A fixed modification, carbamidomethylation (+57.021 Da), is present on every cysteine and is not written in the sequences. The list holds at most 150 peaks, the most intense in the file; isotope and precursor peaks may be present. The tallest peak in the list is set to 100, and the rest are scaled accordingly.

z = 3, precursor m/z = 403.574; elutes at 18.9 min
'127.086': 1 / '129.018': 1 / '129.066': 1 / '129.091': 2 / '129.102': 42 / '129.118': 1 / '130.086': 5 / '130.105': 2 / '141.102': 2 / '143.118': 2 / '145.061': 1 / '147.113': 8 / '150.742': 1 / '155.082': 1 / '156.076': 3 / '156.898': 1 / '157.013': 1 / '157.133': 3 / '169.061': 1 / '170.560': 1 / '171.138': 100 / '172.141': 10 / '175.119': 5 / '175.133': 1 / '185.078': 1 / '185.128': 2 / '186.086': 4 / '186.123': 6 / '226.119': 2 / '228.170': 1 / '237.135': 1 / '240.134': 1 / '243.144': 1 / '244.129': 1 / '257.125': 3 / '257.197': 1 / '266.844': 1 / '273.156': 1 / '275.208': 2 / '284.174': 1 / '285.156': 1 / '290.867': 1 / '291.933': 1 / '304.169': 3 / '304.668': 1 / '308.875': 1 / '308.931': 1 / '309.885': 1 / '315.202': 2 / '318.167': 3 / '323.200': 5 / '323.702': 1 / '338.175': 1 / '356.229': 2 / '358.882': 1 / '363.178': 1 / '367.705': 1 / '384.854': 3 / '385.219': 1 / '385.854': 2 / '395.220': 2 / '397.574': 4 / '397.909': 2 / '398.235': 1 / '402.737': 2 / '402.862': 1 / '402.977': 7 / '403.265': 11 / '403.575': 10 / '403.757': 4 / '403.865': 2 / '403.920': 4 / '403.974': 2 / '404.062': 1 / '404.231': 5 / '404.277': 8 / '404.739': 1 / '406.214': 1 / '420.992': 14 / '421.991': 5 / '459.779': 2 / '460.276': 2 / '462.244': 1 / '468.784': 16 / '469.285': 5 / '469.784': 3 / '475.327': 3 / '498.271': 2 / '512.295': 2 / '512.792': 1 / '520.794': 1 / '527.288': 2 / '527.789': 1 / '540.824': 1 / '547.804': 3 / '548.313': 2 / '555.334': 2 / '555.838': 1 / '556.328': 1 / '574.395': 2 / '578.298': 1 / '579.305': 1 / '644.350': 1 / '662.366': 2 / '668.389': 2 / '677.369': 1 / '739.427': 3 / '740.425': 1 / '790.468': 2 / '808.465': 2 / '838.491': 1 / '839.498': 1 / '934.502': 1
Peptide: SGKPGAHVTVKK
Est. probability: 99%
Molecular formula: C53H93N17O15 | Calculated mass: 1207.7037 Da | Backbone bonds with an ion: 7 of 11 | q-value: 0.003 | Protein: Heterogeneous nuclear ribonucleoproteins A2/B1 (HNRNPA2B1, P22626) | Position in protein: 102-113 | Species: Homo sapiens | Precursor neutral mass: 1207.700 Da | Peptide ends: one end was not made by the enzyme
Peak annotations:
129.102,y1-H2O
468.784,y9^2+
403.575,prec^3+
147.113,y1
130.086,y1-NH3
469.285,y9^2+ isotope
397.574,prec-H2O^3+
318.167,b7^2+
475.327,y4
469.784,y9^2+ 2nd isotope
574.395,y5
459.779,y9-H2O^2+
130.105,y1-H2O isotope
397.909,prec-H2O^3+ isotope
275.208,y2
498.271,b6
356.229,y6^2+
257.197,y2-H2O
273.156,b3
934.502,b10
367.705,b8^2+
145.061,b2

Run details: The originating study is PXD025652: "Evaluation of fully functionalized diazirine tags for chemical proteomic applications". Derived from Homo sapiens. Digestion: trypsin. Instrument used: Orbitrap Fusion Lumos. Fragmentation used: HCD.